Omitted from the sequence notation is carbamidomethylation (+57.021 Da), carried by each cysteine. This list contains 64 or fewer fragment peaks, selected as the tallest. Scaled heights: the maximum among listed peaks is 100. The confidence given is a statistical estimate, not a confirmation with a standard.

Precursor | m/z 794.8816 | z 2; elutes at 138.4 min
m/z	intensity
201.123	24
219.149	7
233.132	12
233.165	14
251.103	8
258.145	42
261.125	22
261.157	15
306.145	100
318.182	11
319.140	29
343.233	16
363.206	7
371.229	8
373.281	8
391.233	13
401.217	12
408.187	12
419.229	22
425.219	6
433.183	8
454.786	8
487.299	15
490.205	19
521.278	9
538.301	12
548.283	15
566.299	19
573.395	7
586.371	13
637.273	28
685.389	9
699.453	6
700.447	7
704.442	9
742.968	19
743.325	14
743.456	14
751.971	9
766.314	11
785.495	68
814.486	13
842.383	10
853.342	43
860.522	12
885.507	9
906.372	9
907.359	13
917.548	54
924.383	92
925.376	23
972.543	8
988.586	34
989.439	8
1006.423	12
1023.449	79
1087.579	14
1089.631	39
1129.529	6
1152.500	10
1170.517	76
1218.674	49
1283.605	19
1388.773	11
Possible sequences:
* TGFLFVASEFGNHY 0.99
Modified residues: none
Elemental formula: C76H101N17O21
Backbone bonds with an ion: 10 of 13
Organism: Homo sapiens
Residues the ladder does not order: T1-F3, H13-Y14
Explained peaks: {"b3+": 306.145, "y8+": 924.383, "y9+": 1023.449, "y10+": 1170.517, "y7+": 853.342, "VAS internal": 258.145, "y2+": 319.140, "y5+": 637.273, "b4+": 419.229, "y4+": 490.205, "y11+": 1283.605, "b5+": 566.299, "b5-H2O+": 548.283, "a4+": 391.233, "y8-NH3+": 907.359, "y9-NH3+": 1006.423, "a5+": 538.301, "b4-H2O+": 401.217, "GFL internal": 318.182, "y6+": 766.314, "y10-H2O+": 1152.500, "y8-H2O+": 906.372, "y3+": 433.183}

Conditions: Species sampled: Homo sapiens. Conditions of this sample: run type: fraction series; material: cell lysate tryptic digest; method: 2D SCX-RP UHPLC-MS/MS, long gradients; fraction: SCX 20 mM salt step. MS2 fragmentation method: HCD.